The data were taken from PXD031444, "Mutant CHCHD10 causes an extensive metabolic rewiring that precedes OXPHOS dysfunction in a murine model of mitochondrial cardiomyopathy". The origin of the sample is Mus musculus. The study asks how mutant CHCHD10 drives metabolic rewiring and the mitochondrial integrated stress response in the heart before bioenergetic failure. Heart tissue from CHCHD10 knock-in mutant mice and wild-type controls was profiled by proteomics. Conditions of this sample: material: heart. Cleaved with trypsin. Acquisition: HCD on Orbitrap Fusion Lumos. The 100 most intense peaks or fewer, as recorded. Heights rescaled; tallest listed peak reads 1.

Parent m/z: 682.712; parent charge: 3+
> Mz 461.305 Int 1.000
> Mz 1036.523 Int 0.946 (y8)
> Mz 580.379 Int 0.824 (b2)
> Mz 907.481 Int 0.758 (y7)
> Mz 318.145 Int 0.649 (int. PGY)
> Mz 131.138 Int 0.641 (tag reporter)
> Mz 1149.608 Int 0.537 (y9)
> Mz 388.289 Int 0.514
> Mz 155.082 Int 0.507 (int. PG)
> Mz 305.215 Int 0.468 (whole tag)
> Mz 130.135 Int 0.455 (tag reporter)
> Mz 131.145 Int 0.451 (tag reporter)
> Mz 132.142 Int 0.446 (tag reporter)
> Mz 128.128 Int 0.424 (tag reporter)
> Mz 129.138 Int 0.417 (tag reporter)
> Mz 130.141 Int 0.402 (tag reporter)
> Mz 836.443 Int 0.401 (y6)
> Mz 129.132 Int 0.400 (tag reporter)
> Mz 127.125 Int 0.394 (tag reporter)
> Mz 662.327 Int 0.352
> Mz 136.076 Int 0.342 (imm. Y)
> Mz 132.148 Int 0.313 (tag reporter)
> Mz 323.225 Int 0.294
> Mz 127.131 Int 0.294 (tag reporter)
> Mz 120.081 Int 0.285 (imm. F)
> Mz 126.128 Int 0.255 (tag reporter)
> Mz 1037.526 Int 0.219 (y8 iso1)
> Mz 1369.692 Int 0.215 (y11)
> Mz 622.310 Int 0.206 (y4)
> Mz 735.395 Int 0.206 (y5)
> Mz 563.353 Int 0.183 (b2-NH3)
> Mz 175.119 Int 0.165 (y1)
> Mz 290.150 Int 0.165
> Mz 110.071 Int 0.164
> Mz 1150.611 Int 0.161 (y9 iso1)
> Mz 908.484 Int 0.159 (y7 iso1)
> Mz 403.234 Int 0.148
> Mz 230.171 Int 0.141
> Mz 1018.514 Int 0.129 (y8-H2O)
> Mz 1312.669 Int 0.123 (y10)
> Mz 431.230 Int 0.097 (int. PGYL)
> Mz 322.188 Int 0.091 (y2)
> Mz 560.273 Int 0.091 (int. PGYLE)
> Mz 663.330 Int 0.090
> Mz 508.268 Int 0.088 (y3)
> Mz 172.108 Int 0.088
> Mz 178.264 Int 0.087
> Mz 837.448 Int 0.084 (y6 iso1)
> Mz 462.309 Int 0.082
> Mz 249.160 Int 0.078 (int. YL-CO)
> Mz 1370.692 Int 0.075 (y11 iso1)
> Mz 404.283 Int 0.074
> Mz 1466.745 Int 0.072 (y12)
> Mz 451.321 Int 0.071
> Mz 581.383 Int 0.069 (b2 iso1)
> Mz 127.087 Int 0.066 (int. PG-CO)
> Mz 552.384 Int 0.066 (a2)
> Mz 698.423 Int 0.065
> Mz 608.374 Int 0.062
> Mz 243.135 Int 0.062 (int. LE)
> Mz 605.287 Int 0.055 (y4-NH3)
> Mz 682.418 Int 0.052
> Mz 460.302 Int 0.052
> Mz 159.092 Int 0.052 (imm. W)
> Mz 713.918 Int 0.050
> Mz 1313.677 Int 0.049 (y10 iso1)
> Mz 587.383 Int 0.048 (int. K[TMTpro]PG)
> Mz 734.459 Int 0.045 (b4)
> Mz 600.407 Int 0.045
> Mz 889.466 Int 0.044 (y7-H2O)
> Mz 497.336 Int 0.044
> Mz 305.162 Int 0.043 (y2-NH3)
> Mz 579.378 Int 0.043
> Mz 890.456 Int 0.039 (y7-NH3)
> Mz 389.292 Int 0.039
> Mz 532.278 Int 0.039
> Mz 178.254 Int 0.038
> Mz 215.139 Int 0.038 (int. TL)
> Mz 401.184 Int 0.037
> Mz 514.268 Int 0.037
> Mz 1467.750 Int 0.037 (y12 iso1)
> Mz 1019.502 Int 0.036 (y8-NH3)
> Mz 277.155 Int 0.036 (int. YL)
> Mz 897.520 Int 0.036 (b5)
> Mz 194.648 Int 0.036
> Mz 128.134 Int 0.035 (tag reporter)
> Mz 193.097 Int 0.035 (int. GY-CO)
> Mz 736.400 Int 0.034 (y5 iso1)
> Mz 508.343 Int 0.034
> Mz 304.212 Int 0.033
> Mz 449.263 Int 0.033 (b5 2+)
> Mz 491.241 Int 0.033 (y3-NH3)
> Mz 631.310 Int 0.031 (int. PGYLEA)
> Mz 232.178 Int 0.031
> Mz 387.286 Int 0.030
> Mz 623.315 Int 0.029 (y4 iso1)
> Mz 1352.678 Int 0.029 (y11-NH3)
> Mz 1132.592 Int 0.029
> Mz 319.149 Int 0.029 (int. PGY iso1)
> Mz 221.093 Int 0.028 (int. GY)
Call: FK[TMTpro]PGYLEATLNWFR [99%]
Formula: C93[13C]7H145N21[15N]2O23 | Calculated monoisotopic mass: 2045.1059 Da | Intensity explained: 78% | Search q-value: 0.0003 | Protein: Inorganic pyrophosphatase 2, mitochondrial (Ppa2, Q91VM9) | Position in protein: 221-234 | Taxon: Mus musculus